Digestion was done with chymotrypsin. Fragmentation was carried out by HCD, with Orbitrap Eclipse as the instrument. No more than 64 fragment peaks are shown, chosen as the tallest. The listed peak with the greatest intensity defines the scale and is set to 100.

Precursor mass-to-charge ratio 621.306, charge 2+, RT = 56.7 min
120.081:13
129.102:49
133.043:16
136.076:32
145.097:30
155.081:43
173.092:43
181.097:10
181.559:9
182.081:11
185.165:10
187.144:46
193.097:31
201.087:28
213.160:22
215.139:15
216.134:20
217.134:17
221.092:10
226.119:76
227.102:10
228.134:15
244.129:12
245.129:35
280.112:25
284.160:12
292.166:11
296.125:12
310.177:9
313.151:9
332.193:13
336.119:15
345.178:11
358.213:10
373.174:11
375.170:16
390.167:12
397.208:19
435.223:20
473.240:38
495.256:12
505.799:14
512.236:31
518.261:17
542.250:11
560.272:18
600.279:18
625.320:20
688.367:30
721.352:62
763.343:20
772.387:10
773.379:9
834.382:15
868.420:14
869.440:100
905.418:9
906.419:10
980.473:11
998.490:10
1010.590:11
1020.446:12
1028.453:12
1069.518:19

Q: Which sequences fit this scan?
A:
1. ATAEPFIDSKY (confident)

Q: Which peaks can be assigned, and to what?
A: 120.081 -> Imm-F, 136.076 -> Imm-Y, 145.097 -> a2, 155.081 -> b2-H2O, 173.092 -> b2, 182.081 -> y1, 201.087 -> internal AE, 216.134 -> a3, 217.134 -> internal PF-CO, 226.119 -> b3-H2O, 227.102 -> internal EP, 244.129 -> b3, 245.129 -> internal PF, 292.166 -> y2-H2O, 310.177 -> y2, 345.178 -> a4, 358.213 -> internal PFI, 373.174 -> b4, 397.208 -> y3, 435.223 -> y7(2+), 473.240 -> internal PFID, 512.236 -> y4, 560.272 -> internal PFIDS, 625.320 -> y5, 688.367 -> internal PFIDSK, 772.387 -> y6, 869.440 -> y7, 980.473 -> y8-H2O, 998.490 -> y8, 1069.518 -> y9

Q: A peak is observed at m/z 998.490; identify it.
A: Peak m/z 998.490 -> y8: the last 8 residues (EPFIDSKY), charge 1+.

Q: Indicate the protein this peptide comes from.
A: Synapsin-2 (SYN2, Q92777), residues 302 to 312.

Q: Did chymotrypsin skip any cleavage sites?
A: The count is 1, after F6.

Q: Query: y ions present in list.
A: y1, y2, y3, y4, y5, y6, y7, y8 and y9.